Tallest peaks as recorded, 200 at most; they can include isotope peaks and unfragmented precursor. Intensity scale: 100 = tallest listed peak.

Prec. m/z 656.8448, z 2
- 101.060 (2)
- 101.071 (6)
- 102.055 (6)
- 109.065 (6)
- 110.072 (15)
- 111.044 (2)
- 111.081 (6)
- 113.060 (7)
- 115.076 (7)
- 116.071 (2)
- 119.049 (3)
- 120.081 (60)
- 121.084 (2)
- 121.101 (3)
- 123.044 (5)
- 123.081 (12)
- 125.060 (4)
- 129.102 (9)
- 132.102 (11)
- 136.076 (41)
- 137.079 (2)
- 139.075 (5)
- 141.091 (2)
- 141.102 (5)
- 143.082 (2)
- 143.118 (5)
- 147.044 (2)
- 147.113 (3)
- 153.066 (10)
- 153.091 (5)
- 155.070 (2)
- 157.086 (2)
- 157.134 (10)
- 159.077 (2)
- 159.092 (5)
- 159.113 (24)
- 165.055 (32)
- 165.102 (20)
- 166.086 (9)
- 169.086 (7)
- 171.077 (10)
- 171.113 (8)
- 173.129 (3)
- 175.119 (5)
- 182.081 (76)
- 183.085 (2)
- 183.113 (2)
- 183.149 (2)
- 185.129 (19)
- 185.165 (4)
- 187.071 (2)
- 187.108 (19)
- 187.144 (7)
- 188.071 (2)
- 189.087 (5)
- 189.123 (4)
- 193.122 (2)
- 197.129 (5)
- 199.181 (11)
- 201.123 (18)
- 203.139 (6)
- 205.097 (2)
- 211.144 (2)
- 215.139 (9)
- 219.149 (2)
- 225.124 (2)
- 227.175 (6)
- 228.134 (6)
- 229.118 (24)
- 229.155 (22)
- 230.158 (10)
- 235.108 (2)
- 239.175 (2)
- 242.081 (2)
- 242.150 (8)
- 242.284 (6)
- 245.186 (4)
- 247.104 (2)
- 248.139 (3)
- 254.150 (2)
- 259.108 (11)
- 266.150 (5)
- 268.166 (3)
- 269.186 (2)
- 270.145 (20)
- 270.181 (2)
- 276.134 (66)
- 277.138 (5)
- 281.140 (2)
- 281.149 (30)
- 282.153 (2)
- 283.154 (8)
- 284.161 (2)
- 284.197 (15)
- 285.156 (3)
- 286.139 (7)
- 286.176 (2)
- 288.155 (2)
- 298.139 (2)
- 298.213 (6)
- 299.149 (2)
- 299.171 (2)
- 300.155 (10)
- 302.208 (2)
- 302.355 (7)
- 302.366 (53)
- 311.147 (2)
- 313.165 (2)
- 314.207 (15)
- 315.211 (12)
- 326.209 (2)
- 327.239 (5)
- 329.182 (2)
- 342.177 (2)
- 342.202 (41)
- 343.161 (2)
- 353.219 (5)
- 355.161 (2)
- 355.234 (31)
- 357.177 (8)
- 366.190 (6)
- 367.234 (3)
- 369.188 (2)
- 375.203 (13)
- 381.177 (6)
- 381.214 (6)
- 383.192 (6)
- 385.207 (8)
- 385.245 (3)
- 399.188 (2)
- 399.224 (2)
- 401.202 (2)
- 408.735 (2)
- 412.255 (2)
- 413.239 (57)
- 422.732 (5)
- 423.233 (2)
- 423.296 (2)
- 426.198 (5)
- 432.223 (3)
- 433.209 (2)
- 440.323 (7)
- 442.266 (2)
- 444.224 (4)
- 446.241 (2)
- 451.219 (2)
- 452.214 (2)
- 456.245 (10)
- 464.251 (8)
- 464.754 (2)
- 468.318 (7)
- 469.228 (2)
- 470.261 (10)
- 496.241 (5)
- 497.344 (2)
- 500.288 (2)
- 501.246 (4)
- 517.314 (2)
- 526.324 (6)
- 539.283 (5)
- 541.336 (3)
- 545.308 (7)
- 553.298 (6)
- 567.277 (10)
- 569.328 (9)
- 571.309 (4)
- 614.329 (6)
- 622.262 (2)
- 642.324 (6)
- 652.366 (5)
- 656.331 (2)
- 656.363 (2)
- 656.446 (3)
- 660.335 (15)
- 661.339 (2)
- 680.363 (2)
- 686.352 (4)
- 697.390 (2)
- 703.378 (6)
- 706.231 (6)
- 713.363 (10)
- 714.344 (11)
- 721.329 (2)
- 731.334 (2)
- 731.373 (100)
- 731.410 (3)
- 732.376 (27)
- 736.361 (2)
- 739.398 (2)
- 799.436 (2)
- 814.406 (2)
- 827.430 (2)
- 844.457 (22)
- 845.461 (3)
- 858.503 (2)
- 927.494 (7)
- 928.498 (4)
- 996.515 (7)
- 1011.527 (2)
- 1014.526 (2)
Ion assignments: 182.081 = y1; 281.149 = y2; 469.228 = y4; 276.134 = b2; 375.203 = b3; 432.223 = b4; 545.308 = b5; 660.335 = b6; 731.373 = b7; 844.457 = b8; 451.219 = y4-H2O; 259.108 = b2-NH3; 642.324 = b6-H2O; 713.363 = b7-H2O; 714.344 = b7-NH3; 827.430 = b8-NH3; 927.494 = b9-H2O; 1014.526 = b10-H2O; 248.139 = a2; 517.314 = a5; 703.378 = a7; 268.166 = int AIT-H2O; 270.145 = int TSV-H2O; 270.181 = int VGL; 285.156 = int QVG; 286.139 = int GLD; 286.176 = int AIT; 288.155 = int TSV; 300.155 = int LDA; 357.177 = int GLDA; 385.207 = int VGLD; 401.202 = int DAIT; 413.239 = int LDAI; 101.071 = immonium Q; 120.081 = immonium F; 136.076 = immonium Y; 121.084 = immonium F 13C; 137.079 = immonium Y 13C; 183.085 = y1 13C; 277.138 = b2 13C; 282.153 = y2 13C; 661.339 = b6 13C; 732.376 = b7 13C; 845.461 = b8 13C; 928.498 = b9-H2O 13C
Suggested sequence: FQVGLDAITSVY [secure, 99%]
Formula: C61H93N13O19; Calculated mass: 1311.6711 Da; Precursor error: +3.0 ppm; Share of listed intensity explained: 41%; Bonds covered: 9 of 11; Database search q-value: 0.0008; Observed mass: 1311.675 Da; Residues whose order the peaks leave open: F1-Q2, T9-S10

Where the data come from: Species of origin: Legionella pneumophila. Proteins were digested with trypsin. Mass spectrometer: Q Exactive. Fragmentation method: HCD.